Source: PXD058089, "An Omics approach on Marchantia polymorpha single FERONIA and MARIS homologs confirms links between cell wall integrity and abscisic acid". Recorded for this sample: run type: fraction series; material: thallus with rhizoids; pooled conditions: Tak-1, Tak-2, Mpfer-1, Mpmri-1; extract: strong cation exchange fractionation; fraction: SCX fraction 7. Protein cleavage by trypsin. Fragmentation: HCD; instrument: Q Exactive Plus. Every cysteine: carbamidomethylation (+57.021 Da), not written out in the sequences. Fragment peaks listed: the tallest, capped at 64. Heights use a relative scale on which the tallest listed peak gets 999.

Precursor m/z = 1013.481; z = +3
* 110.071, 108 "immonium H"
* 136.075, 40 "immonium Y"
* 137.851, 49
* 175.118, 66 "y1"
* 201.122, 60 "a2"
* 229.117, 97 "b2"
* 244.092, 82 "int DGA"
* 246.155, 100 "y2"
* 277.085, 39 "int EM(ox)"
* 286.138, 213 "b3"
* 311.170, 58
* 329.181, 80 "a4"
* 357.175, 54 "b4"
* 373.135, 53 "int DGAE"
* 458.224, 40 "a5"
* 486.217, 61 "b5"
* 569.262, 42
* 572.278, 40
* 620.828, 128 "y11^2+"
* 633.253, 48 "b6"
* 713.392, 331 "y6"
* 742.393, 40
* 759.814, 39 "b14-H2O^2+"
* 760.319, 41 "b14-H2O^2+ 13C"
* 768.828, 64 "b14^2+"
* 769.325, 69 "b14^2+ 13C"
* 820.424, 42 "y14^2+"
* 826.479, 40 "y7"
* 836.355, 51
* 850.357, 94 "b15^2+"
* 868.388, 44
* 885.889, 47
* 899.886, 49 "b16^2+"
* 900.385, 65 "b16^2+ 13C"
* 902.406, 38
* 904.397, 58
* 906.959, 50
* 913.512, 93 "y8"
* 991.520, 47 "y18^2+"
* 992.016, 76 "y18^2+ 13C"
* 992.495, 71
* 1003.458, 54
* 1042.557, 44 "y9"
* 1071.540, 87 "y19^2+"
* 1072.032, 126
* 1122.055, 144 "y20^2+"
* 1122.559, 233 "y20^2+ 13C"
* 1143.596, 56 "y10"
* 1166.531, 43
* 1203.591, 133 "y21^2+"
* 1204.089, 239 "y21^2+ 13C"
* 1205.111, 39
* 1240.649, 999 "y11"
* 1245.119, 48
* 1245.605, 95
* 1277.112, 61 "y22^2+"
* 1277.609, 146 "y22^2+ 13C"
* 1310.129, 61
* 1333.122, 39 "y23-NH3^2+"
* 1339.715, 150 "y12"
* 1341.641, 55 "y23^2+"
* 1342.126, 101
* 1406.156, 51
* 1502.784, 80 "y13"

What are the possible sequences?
{"LDGAEM(ox)YTCGLATHYVPTESLPQLEAR": "99%"}

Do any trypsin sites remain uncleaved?
Missed sites: 0.